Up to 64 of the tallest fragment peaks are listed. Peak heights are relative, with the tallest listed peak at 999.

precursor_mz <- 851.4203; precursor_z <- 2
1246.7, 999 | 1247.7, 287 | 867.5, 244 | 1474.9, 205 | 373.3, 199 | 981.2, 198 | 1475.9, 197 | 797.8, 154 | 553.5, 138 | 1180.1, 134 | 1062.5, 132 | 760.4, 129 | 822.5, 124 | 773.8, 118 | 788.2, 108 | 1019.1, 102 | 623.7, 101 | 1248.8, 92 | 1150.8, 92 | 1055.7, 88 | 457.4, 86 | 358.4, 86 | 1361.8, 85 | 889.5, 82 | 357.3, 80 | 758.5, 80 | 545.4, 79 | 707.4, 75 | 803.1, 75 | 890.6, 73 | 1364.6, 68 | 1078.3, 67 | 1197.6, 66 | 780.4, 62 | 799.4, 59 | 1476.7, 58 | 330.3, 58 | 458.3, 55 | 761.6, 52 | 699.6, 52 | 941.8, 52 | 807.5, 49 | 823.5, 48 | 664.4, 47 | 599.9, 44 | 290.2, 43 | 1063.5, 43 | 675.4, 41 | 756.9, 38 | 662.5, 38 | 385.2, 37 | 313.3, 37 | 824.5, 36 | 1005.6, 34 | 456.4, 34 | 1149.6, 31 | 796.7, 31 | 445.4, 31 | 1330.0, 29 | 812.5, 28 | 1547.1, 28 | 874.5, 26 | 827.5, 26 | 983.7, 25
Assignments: 1246.7 -> y12, 1247.7 -> y12 13C, 1474.9 -> y14, 373.3 -> y3, 1475.9 -> y14 13C, 553.5 -> b5, 1062.5 -> y10, 623.7 -> b6-NH3 or y12++, 1361.8 -> y13, 941.8 -> b9, 1063.5 -> y10 13C, 313.3 -> a3, 1005.6 -> y9, 456.4 -> b4, 1149.6 -> y11, 812.5 -> b8
Likeliest peptide: VKLDPSGDESTAEPTR, 99%
PTMs: none | Monoisotopic mass: 1700.8217 Da | Source protein: Molybdopterin molybdotransferase MoeA (JK351_15670, A0A8T5C3K3) | Neutral mass: 1700.826 Da | Order taken from the database: V1-K2, S10-E13, P14-R16

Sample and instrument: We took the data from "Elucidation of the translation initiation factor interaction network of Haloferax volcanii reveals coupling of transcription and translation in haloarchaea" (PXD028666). The sample was taken from Haloferax volcanii. Sample conditions: material: cytoplasmic extract, nickel affinity eluate; extract: His6-tag co-affinity isolation, tryptic digest. Cleavage enzyme: trypsin. Acquisition: CID on LTQ Orbitrap Velos. The fragment scans are low resolution (about ±0.5 m/z).